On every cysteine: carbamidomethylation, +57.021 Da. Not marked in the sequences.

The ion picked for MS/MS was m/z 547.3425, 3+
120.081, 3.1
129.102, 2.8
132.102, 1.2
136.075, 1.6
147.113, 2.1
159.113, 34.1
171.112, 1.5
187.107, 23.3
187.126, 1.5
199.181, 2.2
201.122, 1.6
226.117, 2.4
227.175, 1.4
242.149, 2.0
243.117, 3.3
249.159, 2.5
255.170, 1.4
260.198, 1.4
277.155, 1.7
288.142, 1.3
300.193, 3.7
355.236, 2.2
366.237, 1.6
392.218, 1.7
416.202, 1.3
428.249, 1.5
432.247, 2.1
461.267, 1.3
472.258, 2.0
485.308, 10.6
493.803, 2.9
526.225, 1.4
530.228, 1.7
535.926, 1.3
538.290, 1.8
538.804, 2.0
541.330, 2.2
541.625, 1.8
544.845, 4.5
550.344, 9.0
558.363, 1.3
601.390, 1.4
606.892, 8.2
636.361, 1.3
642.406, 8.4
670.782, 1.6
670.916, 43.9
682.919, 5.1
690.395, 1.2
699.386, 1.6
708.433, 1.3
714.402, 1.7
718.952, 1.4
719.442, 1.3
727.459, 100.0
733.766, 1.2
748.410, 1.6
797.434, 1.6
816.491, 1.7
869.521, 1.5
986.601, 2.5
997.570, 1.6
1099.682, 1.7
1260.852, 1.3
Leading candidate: SVLGALIAVNLKNSLK - 99%
Formula: C74H134N20O21
Calculated monoisotopic mass: 1639.0032 Da
Matched intensity: 80%
Bonds covered: 10 of 15
Residues whose order the peaks leave open: S1-V2, A8-V9, N10-K12, N13-S14
Annotated peaks: 129.10 [y1-H2O], 147.11 [y1], 159.11 [a2], 171.11 [int LG], 187.11 [b2], 199.18 [int LI-CO], 201.12 [int SL], 227.18 [int LI], 242.15 [int LGA], 260.20 [y2], 300.19 [b3], 355.24 [int LGAL], 428.25 [b5], 461.27 [y4], 485.31 [y14³⁺], 493.80 [y9²⁺], 541.33 [b6], 550.34 [y10²⁺], 606.89 [y11²⁺], 642.41 [y12²⁺], 670.92 [y13²⁺], 718.95 [y14-NH3²⁺], 727.46 [y14²⁺], 816.49 [y7], 986.60 [y9], 1099.68 [y10]

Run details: Experimental condition: run type: standard. Frag. method: HCD. Material: synthetic peptides.